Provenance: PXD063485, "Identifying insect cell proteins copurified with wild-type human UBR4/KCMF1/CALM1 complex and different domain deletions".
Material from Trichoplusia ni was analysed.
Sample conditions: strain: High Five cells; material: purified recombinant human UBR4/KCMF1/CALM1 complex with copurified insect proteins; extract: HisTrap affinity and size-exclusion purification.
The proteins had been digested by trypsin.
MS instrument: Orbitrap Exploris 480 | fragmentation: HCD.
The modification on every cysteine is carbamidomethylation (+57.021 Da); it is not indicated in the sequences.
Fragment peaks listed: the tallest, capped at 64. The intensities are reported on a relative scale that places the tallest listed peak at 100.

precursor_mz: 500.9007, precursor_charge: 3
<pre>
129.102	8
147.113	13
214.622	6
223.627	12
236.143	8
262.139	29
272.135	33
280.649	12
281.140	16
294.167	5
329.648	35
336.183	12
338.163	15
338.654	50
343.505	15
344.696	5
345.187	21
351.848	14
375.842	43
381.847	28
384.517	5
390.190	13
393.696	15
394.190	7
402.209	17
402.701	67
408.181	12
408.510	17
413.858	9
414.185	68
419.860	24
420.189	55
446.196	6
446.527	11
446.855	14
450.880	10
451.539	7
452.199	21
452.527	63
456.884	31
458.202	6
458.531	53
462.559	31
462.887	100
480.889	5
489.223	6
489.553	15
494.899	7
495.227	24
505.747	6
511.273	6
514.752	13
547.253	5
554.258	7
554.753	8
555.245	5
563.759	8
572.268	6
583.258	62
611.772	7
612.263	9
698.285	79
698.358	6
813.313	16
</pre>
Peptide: DHRSSDDRRNDK (90%)
Modifications: none | Chemical formula: C56H93N25O24 | Calculated mass: 1499.6825 Da | Matched intensity: 26% | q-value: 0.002
Peak annotations:
129.102	y1-H2O
147.113	y1
262.139	y2
336.183	y5-NH3++
344.696	y5++
393.696	y6-NH3++
402.209	y6++
446.196	internal RSSD
462.559	y11+++
494.899	p-H2O+++
495.227	p-NH3+++
554.258	b9-H2O++
554.753	b9-NH3++
583.258	b5
611.772	b10-NH3++
698.285	b6
813.313	b7